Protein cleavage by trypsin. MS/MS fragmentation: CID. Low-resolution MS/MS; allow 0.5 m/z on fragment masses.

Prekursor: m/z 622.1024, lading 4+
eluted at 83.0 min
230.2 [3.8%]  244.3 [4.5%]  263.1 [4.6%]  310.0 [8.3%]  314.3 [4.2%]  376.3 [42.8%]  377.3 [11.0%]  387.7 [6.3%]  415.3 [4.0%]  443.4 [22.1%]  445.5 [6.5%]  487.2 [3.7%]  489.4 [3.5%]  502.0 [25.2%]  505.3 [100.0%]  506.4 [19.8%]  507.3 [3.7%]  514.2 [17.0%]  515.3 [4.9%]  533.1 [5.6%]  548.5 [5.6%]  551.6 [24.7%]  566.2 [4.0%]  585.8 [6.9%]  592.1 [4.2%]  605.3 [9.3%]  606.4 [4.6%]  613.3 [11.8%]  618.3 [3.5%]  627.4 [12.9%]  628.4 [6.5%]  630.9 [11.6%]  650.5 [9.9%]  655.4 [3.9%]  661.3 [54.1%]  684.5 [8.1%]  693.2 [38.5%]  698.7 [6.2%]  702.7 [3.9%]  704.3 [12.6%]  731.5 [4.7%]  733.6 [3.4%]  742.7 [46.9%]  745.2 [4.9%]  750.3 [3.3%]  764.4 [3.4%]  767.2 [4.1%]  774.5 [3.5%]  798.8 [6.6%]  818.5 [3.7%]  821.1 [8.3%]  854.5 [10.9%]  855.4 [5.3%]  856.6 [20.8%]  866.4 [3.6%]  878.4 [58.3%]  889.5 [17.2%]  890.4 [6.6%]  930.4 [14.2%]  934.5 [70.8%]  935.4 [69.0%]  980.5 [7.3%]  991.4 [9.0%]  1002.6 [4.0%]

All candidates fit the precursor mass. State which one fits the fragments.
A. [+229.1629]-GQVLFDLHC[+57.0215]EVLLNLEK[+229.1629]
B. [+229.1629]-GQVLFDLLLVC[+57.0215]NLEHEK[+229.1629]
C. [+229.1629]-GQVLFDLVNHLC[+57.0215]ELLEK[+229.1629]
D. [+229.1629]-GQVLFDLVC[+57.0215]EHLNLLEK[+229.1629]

It is D, [+229.1629]-GQVLFDLVC[+57.0215]EHLNLLEK[+229.1629]. The matched b and y ions number 21 for A, 15 for B, 21 for C and 25 for D.

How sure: 0.99
Peaks accounted for:
mz,ion
505.3,y2
934.5,b14^2+
878.4,b13^2+
742.7,y10^2+
376.3,y1
693.2,y9^2+
551.6,b8^2+
856.6,y12^2+
506.4,y2 M+1
889.5,b6
514.2,b3
930.4,y13^2+
627.4,b4
613.3,y8^2+
377.3,y1 M+1
991.4,b15^2+
310.0,y3^2+
821.1,b12^2+
890.4,b6 M+1
628.4,b4 M+1
515.3,b3 M+1
731.5,y4
1002.6,b7
415.3,b2
487.2,y2-H2O
774.5,b5
764.4,b11^2+